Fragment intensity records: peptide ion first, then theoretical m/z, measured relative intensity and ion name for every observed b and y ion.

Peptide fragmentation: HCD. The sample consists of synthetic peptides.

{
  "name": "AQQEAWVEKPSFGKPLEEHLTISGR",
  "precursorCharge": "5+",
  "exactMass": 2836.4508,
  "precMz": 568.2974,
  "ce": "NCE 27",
  "msms": [[200.103, 919, "b2+"], [319.172, 100, "y3+"], [323.698, 20, "y6++"], [328.162, 90, "b3+"], [392.227, 110, "y7++"], [417.895, 310, "y11+++"], [432.257, 200, "y4+"], [456.749, 180, "y8++"], [521.270, 60, "y9++"], [528.241, 40, "b5+"], [533.304, 569, "y5+"], [577.812, 100, "y10++"], [589.984, 370, "y16+++"], [626.338, 999, "y11++"], [632.683, 190, "y17+++"], [646.388, 270, "y6+"], [675.697, 240, "y18+++"], [708.720, 470, "y19+++"], [714.321, 50, "b6+"], [718.896, 100, "y13++"], [731.364, 40, "b19+++"], [770.746, 390, "y20+++"], [783.447, 50, "y7+"], [792.431, 60, "y14++"], [794.425, 360, "y21+++"], [835.947, 50, "y15++"], [837.439, 60, "y22+++"], [884.473, 400, "y16++"], [912.490, 20, "y8+"], [948.521, 30, "y17++"], [1041.532, 30, "y9+"], [1251.669, 40, "y11+"]]
}

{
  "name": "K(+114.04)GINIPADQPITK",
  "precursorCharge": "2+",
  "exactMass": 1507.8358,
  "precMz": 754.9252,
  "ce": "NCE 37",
  "msms": [[147.113, 130, "y1+"], [248.160, 430, "y2+"], [300.167, 200, "b2+"], [361.245, 60, "y3+"], [413.251, 500, "b3+"], [458.297, 999, "y4+"], [527.294, 250, "b4+"], [586.356, 140, "y5+"], [605.346, 30, "y11++"], [631.349, 170, "b11++"], [640.378, 340, "b5+"], [701.383, 70, "y6+"], [772.420, 60, "y7+"], [808.468, 30, "b7+"], [869.473, 979, "y8+"], [923.495, 30, "b8+"], [982.557, 90, "y9+"], [1051.553, 50, "b9+"], [1096.600, 90, "y10+"], [1209.684, 40, "y11+"], [1266.705, 30, "y12+"]]
}

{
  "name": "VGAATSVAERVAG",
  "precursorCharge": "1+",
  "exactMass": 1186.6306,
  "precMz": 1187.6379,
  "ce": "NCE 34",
  "msms": [[157.097, 70, "b2+"], [228.134, 90, "b3+"], [299.171, 130, "b4+"], [400.219, 130, "b5+"], [402.246, 999, "y4+"], [487.251, 210, "b6+"], [531.289, 130, "y5+"], [586.320, 240, "b7+"], [602.326, 190, "y6+"], [701.394, 190, "y7+"], [788.426, 130, "y8+"], [889.474, 120, "y9+"], [942.500, 739, "b10+"], [1031.548, 110, "y11+"], [1041.569, 180, "b11+"], [1112.606, 210, "b12+"]]
}

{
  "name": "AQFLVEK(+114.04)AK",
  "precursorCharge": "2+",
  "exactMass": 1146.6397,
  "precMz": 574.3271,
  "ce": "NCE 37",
  "msms": [[147.113, 50, "y1+"], [200.103, 999, "b2+"], [218.150, 70, "y2+"], [347.171, 270, "b3+"], [460.288, 420, "y3+"], [589.330, 450, "y4+"], [688.399, 599, "y5+"], [801.483, 390, "y6+"], [948.551, 500, "y7+"]]
}

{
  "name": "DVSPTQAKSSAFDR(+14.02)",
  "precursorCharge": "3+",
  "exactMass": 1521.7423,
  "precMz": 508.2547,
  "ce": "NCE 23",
  "msms": [[189.135, 10, "y1+"], [215.103, 130, "b2+"], [302.135, 40, "b3+"], [512.265, 10, "y9++"], [562.788, 40, "y10++"], [611.315, 320, "y11++"], [654.831, 999, "y12++"], [696.331, 20, "y6+"], [824.426, 10, "y7+"]]
}

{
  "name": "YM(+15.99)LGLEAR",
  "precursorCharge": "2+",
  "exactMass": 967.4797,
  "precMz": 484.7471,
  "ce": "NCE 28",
  "msms": [[175.119, 20, "y1+"], [246.156, 110, "y2+"], [311.106, 290, "b2+"], [375.199, 50, "y3+"], [403.215, 60, "y7++"], [424.190, 50, "b3+"], [481.212, 10, "b4+"], [488.283, 50, "y4+"], [545.304, 450, "y5+"], [658.388, 999, "y6+"], [805.424, 110, "y7+"]]
}

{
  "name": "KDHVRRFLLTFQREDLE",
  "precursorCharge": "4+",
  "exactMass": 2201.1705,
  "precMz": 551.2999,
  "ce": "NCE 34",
  "msms": [[148.060, 268, "y1+"], [261.145, 21, "y2+"], [566.662, 10, "b13+++"], [583.351, 10, "b9++"], [609.676, 21, "b14+++"], [633.875, 31, "b10++"], [648.018, 999, "b15+++"], [653.690, 21, "y15+++"], [661.315, 21, "y5+"], [685.713, 93, "b16+++"], [692.032, 21, "y16+++"], [707.409, 10, "b11++"], [789.374, 21, "y6+"]]
}

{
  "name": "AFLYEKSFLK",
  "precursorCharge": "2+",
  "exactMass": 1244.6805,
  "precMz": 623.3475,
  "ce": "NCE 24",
  "msms": [[147.113, 230, "y1+"], [219.113, 659, "b2+"], [260.197, 70, "y2+"], [332.197, 350, "b3+"], [407.265, 40, "y3+"], [457.753, 150, "y7++"], [494.297, 130, "y4+"], [495.260, 40, "b4+"], [514.295, 999, "y8++"], [587.829, 320, "y9++"], [622.392, 180, "y5+"], [751.435, 280, "y6+"], [839.430, 20, "b7+"], [914.498, 659, "y7+"], [986.498, 60, "b8+"], [1027.582, 410, "y8+"], [1099.582, 120, "b9+"]]
}

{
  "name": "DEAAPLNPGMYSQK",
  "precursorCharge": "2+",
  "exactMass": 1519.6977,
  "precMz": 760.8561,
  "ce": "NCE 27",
  "msms": [[147.113, 30, "y1+"], [245.077, 400, "b2+"], [316.114, 839, "b3+"], [362.203, 40, "y3+"], [387.151, 220, "b4+"], [462.716, 20, "y8++"], [484.204, 20, "b5+"], [525.267, 60, "y4+"], [567.784, 559, "y10++"], [597.288, 20, "b6+"], [603.303, 140, "y11++"], [656.307, 10, "y5+"], [711.331, 30, "b7+"], [713.329, 20, "y6+"], [810.381, 509, "y7+"], [924.424, 200, "y8+"], [1037.508, 60, "y9+"], [1134.561, 999, "y10+"], [1205.598, 80, "y11+"], [1276.635, 40, "y12+"]]
}